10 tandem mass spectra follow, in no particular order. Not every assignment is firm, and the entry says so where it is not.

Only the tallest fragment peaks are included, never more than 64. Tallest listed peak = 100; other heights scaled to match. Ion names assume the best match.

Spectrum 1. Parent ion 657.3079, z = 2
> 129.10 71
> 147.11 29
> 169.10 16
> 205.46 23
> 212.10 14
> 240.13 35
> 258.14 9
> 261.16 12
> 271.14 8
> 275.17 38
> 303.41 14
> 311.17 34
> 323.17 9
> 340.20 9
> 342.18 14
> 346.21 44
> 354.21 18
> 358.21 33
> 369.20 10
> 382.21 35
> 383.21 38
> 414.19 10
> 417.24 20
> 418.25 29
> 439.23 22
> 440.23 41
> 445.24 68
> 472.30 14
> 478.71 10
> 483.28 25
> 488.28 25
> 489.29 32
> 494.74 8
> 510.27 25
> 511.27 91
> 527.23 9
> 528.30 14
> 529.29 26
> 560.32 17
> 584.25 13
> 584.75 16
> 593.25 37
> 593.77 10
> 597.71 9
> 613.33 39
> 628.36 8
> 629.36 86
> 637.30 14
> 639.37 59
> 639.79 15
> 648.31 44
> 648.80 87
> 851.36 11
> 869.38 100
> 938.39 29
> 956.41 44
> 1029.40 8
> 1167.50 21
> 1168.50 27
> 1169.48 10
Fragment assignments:
147.11  y1 +K
261.16  y2 +N
358.21  y3 +P
445.24  y4 +S
1029.40  y9
593.25  y10 2+ +R
869.38  b7
956.41  b8 +S
478.71  b8 2+
527.23  b9 2+ +P
1167.50  b10 +N
584.25  b10 2+
129.10  y1-H2O
340.20  y3-H2O
1168.50  y10-NH3
584.75  y10-NH3 2+
511.27  b4-NH3
851.36  b7-H2O
938.39  b8-H2O
648.31  p-H2O 2+
648.80  p-NH3 2+
212.10  PN internal
Peptide: KRNED(-18.01)EDSPNK
Certainty: 0.30
Alternative assignments: KRNEDED(-18.01)SPNK 0.30; KRNEDE(-18.01)DSPNK 0.15; KRNE(-18.01)DEDSPNK 0.10

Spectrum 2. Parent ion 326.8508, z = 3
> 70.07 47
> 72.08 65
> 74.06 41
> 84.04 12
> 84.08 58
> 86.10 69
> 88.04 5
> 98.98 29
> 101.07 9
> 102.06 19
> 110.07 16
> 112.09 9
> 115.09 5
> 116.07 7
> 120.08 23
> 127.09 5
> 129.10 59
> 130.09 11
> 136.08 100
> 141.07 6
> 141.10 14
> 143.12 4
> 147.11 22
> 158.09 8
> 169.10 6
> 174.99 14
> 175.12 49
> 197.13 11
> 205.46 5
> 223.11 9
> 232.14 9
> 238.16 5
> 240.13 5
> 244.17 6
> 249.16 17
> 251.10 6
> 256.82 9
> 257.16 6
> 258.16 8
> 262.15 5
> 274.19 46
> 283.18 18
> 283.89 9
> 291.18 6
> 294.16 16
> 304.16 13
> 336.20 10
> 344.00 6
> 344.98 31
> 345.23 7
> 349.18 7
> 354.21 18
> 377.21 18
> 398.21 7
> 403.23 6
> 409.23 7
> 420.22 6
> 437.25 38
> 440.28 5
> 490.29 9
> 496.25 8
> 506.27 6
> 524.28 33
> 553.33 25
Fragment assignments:
175.12  y1 +R
274.19  y2 +V
437.25  y3 +Y
524.28  y4 +S
283.18  b2 +(+57.02)-KP
354.21  b3 +A
158.09  y1-NH3
257.16  y2-NH3
420.22  y3-NH3
506.27  y4-H2O
304.16  y5-H2O 2+
336.20  b3-H2O
169.10  b3-NH3 2+
223.11  SY-CO internal
251.10  SY internal
70.07  immonium P
72.08  immonium V
74.06  immonium T
84.08  immonium K-NH3
112.09  immonium R-NH3
136.08  immonium Y
Peptide: (+57.02)-KPATSYVR
Certainty: 0.35
Alternative assignments: K(+57.02)PATSYVR 0.10

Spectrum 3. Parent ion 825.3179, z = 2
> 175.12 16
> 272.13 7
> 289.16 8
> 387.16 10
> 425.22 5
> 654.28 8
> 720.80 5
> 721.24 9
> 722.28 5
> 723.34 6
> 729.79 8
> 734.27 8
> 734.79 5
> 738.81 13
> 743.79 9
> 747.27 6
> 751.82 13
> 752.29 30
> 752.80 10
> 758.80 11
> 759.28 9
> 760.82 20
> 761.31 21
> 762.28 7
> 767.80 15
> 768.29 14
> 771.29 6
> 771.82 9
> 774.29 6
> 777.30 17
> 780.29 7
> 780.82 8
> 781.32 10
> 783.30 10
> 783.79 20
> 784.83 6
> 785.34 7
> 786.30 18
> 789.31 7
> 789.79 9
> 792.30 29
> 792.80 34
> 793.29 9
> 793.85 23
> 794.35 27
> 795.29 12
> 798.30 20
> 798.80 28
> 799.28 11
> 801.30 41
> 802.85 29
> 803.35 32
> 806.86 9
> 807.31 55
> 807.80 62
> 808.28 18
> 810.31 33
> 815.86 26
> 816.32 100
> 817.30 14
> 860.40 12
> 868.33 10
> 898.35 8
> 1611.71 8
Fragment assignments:
175.12  y1 +R
425.22  y3 +SY
723.34  y7
860.40  y8 +H
767.80  y13 2+
272.13  b2 +DR
387.16  b3 +D
758.80  y13-H2O 2+
759.28  y13-NH3 2+
816.32  p-H2O 2+
Peptide: DRDYSDHPSGGSYR and a calcium ion in place of two protons (+37.947 Da), position not fixed by the fragments
Certainty: 0.75
Alternative assignments: none

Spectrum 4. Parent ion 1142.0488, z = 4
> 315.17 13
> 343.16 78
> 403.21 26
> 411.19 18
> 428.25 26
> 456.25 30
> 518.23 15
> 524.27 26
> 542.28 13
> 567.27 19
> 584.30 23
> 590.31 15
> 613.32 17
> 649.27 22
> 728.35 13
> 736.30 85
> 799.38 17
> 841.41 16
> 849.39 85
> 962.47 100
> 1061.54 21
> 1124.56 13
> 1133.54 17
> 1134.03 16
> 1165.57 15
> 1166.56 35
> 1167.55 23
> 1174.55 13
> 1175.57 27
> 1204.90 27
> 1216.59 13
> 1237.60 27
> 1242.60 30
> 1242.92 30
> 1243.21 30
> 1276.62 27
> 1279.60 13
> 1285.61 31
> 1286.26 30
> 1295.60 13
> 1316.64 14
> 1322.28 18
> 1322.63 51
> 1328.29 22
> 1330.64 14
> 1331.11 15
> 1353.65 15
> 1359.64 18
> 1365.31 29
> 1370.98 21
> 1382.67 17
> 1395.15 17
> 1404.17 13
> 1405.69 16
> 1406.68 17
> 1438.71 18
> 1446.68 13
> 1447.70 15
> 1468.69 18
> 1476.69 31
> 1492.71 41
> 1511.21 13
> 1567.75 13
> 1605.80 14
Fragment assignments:
403.21  y3 +NNR
518.23  y4 +D
649.27  y5 +M
736.30  y6 +S
849.39  y7 +L
962.47  y8 +I
1061.54  y9 +V
1175.57  y10 +N
1276.62  y11 +T
1405.69  y12 +E
1492.71  y13 +S
1605.80  y14 +I
1330.64  y23 2+
343.16  b3 +LDN
456.25  b4 +L
584.30  b5 +Q
841.41  b7 +QE
1216.59  b10 +IDF
567.27  b5-NH3
315.17  a3
428.25  a4
Peptide: LDNLQQEIDFLTALYQAELSQM(+15.99)QTQISETNVILSMDNNR and a sodium ion in place of a proton (+21.982 Da), position not fixed by the fragments
Certainty: 0.40
Alternative assignments: none

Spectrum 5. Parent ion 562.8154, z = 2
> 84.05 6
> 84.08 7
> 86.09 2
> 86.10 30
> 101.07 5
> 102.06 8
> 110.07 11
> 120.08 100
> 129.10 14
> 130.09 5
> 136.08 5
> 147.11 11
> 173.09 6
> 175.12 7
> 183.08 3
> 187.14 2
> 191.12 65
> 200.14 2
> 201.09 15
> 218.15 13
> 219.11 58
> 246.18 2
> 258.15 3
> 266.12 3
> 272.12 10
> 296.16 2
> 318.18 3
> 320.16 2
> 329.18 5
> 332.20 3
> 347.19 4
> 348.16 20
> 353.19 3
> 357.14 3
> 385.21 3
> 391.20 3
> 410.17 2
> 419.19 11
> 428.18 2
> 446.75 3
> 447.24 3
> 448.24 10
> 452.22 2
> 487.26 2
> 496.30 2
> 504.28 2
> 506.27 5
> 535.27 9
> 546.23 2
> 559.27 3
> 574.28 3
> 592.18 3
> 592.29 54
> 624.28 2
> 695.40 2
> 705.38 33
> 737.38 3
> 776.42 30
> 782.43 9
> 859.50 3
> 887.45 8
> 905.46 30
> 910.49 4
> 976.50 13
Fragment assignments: no assignments
Peptide: no confident match

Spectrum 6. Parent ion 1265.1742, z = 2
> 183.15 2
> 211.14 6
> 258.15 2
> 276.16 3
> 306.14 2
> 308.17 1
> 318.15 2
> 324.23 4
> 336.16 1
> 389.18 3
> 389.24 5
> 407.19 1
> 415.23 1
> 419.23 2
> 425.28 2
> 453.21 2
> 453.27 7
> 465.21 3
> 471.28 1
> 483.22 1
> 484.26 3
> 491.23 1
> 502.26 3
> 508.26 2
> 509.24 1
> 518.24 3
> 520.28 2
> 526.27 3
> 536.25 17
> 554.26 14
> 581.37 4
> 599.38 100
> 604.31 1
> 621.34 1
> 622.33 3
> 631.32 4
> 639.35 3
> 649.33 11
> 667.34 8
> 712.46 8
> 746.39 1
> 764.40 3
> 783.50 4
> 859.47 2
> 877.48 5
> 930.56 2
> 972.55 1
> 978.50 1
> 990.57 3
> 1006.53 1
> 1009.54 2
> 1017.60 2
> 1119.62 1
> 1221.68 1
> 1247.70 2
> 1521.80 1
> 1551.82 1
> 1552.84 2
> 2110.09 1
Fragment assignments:
1009.54  y9
1551.82  y14
308.17  b2 +LH(+57.02)
978.50  b9
Peptide: LH(+57.02)LSGIDANPNALFPPVEFPAPR
Certainty: 0.30
Alternative assignments: TAFITNFTLTIDGVTYPGNVKEK 0.20; (+57.02)-LHLSGIDANPNALFPPVEFPAPR 0.05

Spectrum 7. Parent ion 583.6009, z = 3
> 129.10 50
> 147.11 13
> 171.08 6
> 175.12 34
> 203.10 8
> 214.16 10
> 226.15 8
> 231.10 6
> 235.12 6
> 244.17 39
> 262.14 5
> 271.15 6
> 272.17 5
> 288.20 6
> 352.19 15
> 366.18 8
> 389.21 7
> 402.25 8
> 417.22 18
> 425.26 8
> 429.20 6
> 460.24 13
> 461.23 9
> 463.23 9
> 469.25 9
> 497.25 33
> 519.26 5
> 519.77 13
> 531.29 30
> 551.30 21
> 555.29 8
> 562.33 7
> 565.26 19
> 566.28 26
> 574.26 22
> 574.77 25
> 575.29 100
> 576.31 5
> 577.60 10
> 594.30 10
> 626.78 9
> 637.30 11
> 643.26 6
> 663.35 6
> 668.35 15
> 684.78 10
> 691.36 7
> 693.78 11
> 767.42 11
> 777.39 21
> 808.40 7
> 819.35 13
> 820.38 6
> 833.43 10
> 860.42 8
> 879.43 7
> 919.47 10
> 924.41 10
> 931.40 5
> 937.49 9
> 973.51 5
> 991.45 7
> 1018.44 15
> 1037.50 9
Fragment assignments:
147.11  y1 +K
244.17  y2 +P
931.40  y9
1018.44  y10 +S
626.78  y12 2+ +PH
271.15  b2 +NR
497.25  b4 +PE
594.30  b5 +P
366.18  b6 2+ +H
129.10  y1-H2O
226.15  y2-H2O
643.26  b12-H2O 2+
693.78  b13-H2O 2+
469.25  a4
577.60  p-H2O 3+
Peptide: NRPEPHSDEN(-17.03)GSTTPK
Certainty: 0.35
Alternative assignments: none

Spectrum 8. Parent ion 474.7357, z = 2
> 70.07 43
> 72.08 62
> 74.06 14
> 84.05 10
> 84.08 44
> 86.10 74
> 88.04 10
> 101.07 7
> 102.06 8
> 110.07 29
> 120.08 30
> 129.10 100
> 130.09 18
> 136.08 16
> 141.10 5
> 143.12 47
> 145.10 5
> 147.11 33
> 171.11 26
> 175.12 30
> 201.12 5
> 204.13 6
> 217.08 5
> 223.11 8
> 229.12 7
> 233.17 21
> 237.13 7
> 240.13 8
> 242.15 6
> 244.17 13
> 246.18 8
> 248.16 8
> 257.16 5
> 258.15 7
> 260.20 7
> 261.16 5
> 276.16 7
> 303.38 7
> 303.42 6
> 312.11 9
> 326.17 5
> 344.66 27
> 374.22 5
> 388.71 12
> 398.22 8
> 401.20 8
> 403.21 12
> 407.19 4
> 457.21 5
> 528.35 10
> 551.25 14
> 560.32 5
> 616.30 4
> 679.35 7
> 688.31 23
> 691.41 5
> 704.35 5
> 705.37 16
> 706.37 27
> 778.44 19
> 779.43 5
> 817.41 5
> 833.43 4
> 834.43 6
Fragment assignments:
147.11  y1 +K
276.16  y2 +E
551.25  y4 +C(+71.04)T
688.31  y5 +H
344.66  y5 2+
401.20  y6 2+ +L
261.16  b2 +FL
398.22  b3 +H
129.10  y1-H2O
130.09  y1-NH3
258.15  y2-H2O
233.17  a2
74.06  immonium T
84.05  immonium E-H2O
84.08  immonium K-NH3
86.10  immonium L/I
102.06  immonium E
110.07  immonium H
120.08  immonium F
Peptide: FLHC(+71.04)TEK
Certainty: 0.75
Alternative assignments: none

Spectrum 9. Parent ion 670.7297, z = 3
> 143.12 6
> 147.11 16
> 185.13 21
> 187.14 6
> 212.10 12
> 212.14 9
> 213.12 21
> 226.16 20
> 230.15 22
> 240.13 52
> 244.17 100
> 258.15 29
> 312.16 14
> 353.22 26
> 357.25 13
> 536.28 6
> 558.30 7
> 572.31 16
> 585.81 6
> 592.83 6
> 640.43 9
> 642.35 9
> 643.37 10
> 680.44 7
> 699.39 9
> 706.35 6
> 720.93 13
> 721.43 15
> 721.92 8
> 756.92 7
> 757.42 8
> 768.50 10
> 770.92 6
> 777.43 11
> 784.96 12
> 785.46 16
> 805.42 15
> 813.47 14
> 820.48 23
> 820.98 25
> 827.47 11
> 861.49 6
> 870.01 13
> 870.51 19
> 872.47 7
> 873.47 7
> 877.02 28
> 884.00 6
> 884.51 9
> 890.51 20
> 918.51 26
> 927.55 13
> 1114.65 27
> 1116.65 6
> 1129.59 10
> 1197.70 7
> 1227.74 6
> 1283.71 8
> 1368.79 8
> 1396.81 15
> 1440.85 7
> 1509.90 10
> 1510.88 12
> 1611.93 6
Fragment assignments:
927.55  y16 2+
699.39  b5
756.92  b13 2+
813.47  b14 2+ +L
870.01  b15 2+ +L
861.49  b15-NH3 2+
757.42  b13 2+ iso1
870.51  b15 2+ iso1
Peptide: RDKLWGVC(+71.04)VSILALLPR
Certainty: 0.30
Alternative assignments: KDIVARLQTQASATVAIPK 0.15

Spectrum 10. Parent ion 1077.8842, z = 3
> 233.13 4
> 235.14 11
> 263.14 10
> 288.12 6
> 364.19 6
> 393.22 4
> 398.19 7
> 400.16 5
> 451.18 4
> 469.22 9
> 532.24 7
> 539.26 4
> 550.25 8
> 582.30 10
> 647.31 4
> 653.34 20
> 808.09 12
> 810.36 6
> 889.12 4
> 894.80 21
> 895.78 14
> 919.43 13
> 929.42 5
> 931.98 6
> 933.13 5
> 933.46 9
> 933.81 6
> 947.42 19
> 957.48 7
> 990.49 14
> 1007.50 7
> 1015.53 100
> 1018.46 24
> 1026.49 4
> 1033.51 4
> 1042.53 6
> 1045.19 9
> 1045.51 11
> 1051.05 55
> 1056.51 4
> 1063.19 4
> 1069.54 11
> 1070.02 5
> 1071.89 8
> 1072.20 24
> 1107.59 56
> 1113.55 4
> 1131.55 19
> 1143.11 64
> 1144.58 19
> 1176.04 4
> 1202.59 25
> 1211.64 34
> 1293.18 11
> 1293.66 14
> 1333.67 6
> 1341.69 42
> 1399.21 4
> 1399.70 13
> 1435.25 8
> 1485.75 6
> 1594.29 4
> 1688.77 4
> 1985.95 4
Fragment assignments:
539.26  y5
1015.53  y20 2+
1051.05  y21 2+ +A
1107.59  y22 2+ +L
1143.11  y23 2+ +A
1211.64  y24 2+ +H
1293.18  y25 2+ +Y
1341.69  y26 2+ +P
1399.21  y27 2+ +D
263.14  b2 +VY
364.19  b3 +T
550.25  b5 +AD
647.31  b6 +P
810.36  b7 +Y
947.42  b8 +H
1018.46  b9 +A
1131.55  b10 +L
1202.59  b11 +A
1485.75  b29 2+
1069.54  y9-NH3
1042.53  y21-NH3 2+
532.24  b5-H2O
929.42  b8-H2O
1113.55  b10-H2O
235.14  a2
919.43  a8
1071.89  p-H2O 3+
1072.20  p-NH3 3+
288.12  TAD internal
393.22  HALA internal
398.19  PYH internal
451.18  YTAD internal
469.22  PYHA internal
582.30  PYHAL internal
653.34  PYHALA internal
1399.70  y27 2+ iso1
Peptide: VYTADPYHALAPAASYGVGAVASLYR(+28.03)GGYSR
Certainty: 0.35
Alternative assignments: none

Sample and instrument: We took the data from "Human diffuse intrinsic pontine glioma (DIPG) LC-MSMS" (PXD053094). Sample: Homo sapiens. Whole-cell lysates of DIPG cells immunoprecipitated with anti-Flag affinity gel, eluates run on SDS-PAGE, Coomassie-stained bands excised, in-gel digested and analysed by LC-MS/MS on a Q Exactive HF; database search against human UniProt at 1% FDR. Sample conditions: material: anti-Flag immunoprecipitate from whole-cell lysate; extract: Flag affinity pull-down, SDS-PAGE gel bands. The enzyme used for digestion was trypsin. Data were collected with HCD fragmentation on Q Exactive HF.